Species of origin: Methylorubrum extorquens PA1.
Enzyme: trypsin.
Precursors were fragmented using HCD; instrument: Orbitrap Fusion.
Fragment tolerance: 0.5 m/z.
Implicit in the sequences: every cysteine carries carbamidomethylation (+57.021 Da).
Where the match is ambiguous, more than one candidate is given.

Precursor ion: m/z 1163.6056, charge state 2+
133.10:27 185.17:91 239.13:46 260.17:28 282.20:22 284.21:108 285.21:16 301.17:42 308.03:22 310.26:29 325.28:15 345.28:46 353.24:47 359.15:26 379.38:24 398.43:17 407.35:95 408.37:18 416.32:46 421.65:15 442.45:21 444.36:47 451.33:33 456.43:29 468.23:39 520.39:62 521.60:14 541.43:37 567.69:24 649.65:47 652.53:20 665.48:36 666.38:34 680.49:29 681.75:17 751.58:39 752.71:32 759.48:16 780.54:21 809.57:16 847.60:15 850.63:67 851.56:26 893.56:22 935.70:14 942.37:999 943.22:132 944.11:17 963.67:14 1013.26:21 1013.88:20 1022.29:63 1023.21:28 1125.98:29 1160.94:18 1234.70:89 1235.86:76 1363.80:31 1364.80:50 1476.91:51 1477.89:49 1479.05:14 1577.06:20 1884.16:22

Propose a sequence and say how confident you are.
IAVCPPLVIEPDEIDTLFER
Confidence: 0.99

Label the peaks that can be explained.
- b2+, 185.17
- b3+, 284.21
- a4+, 416.32
- b4+, 444.36
- y3+, 451.33
- b5+, 541.43
- y5+, 665.48
- b7+, 751.58
- y6+, 780.54
- b8+, 850.63
- b8+ isotope, 851.56
- y7+, 893.56
- a9+, 935.70
- y16++, 942.37
- b9+, 963.67
- y17-H2O++, 1013.26
- y17++, 1022.29
- y10+, 1234.70
- y10+ isotope, 1235.86
- y11+, 1363.80
- y12+, 1476.91
- y12+ isotope, 1477.89